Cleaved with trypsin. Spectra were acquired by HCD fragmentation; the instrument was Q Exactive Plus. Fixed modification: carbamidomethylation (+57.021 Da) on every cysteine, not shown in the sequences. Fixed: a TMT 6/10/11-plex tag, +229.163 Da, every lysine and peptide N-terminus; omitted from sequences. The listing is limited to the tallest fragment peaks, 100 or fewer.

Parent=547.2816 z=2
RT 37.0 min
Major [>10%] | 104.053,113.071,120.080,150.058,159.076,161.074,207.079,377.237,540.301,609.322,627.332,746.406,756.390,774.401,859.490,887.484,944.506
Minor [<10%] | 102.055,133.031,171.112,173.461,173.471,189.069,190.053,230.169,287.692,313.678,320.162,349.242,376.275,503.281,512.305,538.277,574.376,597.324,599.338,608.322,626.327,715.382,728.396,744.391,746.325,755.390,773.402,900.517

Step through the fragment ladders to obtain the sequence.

For precursor m/z 547.2816 and charge 2+: neutral mass 1092.549 Da.

y ladder from the C-terminus, baseline water + proton = 19.018:
y1 150.058: +131.040 = M
y2 207.079: +57.021 = G
y3 320.162: +113.083 = L/I
From the final y ion to the full peptide (MH+): 773.39 = a gap, not read here

With a proton (1.007) as the starting point, the b ladder from the N-terminus reads:
b1 377.237: +376.230 = F with the terminal +229.16
b2 540.301: +163.064 = Y
b3 627.332: +87.031 = S
b4 774.401: +147.069 = F
b5 887.484: +113.083 = L/I
b6 944.506: +57.022 = G
From the last b ion up to MH+ less water: 131.04 = M

The matching peptide is FYSFLGM; 1092.552 Da is its calculated mass. The steps do not tell L from I, so the letters chosen there are not shown by the ladders.

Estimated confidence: very high, 99%
Annotated peaks: 150.058 (y1); 207.079 (y2); 320.162 (y3); 377.237 (b1); 540.301 (b2); 627.332 (b3); 774.401 (b4); 887.484 (b5); 944.506 (b6); 189.069 (y2-H2O); 609.322 (b3-H2O); 756.390 (b4-H2O); 349.242 (a1); 512.305 (a2); 599.338 (a3); 746.406 (a4); 859.490 (a5); 538.277 (p-H2O++); 171.112 (int LG); 104.053 (imm. M); 120.080 (imm. F); 230.169 (intact tag)